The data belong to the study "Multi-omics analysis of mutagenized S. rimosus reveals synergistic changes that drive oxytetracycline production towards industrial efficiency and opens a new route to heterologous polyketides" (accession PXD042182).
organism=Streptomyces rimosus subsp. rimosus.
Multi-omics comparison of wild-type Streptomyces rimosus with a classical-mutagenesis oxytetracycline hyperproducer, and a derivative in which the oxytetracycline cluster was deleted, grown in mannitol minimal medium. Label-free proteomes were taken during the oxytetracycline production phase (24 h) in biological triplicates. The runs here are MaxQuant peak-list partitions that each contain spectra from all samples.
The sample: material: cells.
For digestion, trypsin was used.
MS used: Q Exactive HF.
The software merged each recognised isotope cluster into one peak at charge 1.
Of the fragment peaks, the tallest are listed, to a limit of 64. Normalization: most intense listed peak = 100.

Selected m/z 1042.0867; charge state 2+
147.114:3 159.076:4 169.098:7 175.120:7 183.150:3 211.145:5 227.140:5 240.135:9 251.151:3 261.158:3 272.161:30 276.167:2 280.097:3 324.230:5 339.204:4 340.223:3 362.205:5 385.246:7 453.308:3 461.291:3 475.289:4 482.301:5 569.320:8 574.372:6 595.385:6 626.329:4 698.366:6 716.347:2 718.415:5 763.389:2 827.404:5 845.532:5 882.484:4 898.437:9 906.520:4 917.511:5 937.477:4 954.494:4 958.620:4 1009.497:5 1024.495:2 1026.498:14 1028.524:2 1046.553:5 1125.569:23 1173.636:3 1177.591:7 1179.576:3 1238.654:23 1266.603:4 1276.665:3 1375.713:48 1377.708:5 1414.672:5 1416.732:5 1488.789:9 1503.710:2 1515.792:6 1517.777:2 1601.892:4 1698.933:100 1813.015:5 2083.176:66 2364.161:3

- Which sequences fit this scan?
  1) SALLPLLHLVQAEEGHVTR [0.99]

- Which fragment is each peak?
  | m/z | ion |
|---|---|
| 175.120 | y1 |
| 276.167 | y2 |
| 569.320 | y5 |
| 698.366 | y6 |
| 827.404 | y7 |
| 898.437 | y8 |
| 1026.498 | y9 |
| 1125.569 | y10 |
| 1238.654 | y11 |
| 1375.713 | y12 |
| 1488.789 | y13 |
| 1601.892 | y14 |
| 1698.933 | y15 |
| 906.520 | y16^2 |
| 159.076 | b2 |
| 272.161 | b3 |
| 385.246 | b4 |
| 482.301 | b5 |
| 595.385 | b6 |
| 845.532 | b8 |
| 958.620 | b9 |
| 2083.176 | parent |
| 183.150 | int(LP-CO) |
| 211.145 | int(LP) |
| 251.151 | int(LH) |
| 324.230 | int(LLP) |
| 461.291 | int(PLLH) |
| 574.372 | int(PLLHL) |

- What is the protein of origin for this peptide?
  NADH-quinone oxidoreductase subunit E (nuoE, A0ABY3Z3H9), residues 40 to 58.